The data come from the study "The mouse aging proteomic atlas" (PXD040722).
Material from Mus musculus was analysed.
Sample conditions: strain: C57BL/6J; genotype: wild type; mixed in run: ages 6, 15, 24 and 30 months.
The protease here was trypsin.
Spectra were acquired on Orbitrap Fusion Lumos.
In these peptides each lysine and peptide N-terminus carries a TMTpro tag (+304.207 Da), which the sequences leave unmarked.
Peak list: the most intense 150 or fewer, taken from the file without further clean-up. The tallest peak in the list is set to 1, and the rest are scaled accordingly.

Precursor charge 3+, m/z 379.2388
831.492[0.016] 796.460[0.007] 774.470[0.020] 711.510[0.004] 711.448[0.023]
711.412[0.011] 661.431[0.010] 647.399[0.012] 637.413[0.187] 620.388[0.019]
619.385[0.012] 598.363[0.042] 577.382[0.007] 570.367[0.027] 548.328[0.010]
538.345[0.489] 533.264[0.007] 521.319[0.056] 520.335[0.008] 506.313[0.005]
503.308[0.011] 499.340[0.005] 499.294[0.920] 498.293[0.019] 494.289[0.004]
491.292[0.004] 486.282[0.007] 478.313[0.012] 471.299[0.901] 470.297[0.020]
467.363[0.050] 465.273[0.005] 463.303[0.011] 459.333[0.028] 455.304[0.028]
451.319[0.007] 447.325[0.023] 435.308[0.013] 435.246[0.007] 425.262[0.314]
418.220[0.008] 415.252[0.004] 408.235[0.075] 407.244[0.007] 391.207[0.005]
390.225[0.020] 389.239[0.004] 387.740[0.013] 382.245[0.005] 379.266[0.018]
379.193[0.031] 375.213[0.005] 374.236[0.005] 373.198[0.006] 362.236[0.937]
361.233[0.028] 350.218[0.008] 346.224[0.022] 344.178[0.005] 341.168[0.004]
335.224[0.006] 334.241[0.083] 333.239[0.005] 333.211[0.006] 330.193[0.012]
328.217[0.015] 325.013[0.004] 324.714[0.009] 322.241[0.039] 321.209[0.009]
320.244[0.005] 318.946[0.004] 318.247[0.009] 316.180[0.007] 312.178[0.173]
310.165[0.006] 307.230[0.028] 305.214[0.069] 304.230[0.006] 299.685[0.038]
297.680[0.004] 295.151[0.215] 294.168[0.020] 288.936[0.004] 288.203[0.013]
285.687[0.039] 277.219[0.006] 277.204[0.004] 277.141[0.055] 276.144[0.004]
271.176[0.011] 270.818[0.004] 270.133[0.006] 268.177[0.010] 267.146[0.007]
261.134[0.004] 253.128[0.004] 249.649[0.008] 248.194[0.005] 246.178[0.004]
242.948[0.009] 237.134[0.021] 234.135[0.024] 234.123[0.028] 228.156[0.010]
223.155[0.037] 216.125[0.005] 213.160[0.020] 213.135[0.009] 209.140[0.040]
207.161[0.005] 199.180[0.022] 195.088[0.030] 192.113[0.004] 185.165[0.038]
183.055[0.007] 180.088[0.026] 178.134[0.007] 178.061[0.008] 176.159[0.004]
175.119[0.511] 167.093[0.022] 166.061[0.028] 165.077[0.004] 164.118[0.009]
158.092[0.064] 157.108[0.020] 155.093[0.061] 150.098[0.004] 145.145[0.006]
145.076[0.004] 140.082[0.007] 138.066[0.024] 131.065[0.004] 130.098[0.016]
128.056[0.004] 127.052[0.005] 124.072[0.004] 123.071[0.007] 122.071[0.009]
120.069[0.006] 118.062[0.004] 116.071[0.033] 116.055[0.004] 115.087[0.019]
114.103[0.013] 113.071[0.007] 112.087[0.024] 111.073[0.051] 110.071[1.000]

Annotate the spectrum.
- H immonium, 110.07
- H immonium iso1, 111.07
- R-NH3 immonium, 112.09
- y1-H2O+, 157.11
- y1-NH3+, 158.09
- y1+, 175.12
- internal-VL-CO, 185.17
- internal-HV-CO, 209.14
- y3++, 213.14
- internal-VL, 213.16
- internal-HV, 237.13
- y2-H2O+, 294.17
- y2-NH3+, 295.15
- b3++, 299.69
- whole tag, 305.21
- y2+, 312.18
- a1+, 334.24
- internal-HVL, 350.22
- b1+, 362.24
- y6++, 387.74
- y3-NH3+, 408.24
- y3+, 425.26
- internal-HVLL, 463.30
- a2+, 471.30
- b2+, 499.29
- y4-H2O+, 520.34
- y4-NH3+, 521.32
- y4+, 538.35
- a3+, 570.37
- b3+, 598.36
- y5-NH3+, 620.39
- y5+, 637.41
- b4+, 711.45
- y6+, 774.47

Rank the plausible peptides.
GHVLLHR
Est. probability: 0.99

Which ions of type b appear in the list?
b1, b2, b3 and b4.

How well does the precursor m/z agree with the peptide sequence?
By calculation the m/z is 379.2388, which means an error of -0.1 ppm.

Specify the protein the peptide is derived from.
N(G),N(G)-dimethylarginine dimethylaminohydrolase 1 (Ddah1, Q9CWS0), residues 231 to 237.

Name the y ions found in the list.
y1, y2, y3, y4, y5 and y6.